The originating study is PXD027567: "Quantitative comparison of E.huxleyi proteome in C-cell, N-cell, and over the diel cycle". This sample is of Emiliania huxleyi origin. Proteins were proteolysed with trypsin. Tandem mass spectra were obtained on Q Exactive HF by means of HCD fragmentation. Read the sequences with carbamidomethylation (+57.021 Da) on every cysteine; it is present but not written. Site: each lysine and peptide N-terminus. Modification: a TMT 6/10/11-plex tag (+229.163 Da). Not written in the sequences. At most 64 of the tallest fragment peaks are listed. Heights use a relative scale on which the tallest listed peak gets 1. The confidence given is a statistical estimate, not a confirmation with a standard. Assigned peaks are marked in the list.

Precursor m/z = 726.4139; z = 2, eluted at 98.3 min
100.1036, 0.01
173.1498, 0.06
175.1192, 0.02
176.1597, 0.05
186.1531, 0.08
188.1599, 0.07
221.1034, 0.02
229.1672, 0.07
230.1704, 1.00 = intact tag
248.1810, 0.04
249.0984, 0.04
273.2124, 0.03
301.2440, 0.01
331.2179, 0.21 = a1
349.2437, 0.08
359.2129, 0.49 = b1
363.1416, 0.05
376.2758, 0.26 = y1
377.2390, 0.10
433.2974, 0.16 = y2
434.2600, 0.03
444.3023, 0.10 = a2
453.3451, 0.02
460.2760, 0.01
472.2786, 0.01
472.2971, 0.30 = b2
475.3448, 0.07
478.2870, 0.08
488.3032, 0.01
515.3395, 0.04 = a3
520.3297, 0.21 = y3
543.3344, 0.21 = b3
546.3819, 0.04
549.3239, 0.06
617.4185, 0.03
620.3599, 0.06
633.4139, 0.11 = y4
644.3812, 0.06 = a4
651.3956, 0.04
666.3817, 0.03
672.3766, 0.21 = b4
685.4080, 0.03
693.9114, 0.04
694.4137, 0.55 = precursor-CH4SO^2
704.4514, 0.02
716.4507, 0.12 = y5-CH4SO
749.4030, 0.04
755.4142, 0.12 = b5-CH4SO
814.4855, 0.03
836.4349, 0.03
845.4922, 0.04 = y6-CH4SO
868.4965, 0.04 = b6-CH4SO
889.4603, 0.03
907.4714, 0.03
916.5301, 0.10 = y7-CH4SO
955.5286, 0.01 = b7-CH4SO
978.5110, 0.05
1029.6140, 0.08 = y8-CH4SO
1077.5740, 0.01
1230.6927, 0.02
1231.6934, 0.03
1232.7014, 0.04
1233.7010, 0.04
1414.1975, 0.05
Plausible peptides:
* ELAEM[Oxidation]ISGK 99%
PTMs: oxidation on M5 | Chemical formula: C57[13C]8H112N12[15N]2O20S | Precursor error: +1.7 ppm | Share of listed intensity explained: 72% | Neutral mass: 1450.813 Da
Looks chimeric with: FTAAESAAVK (2+, m/z 726.93): y2 475.34, b2 478.29, y3 546.38, b3 549.32, y4 617.42, b4 620.36, y5 704.45, b5 749.40, b6 836.43, b7 907.47, b8 978.51, b9 1077.57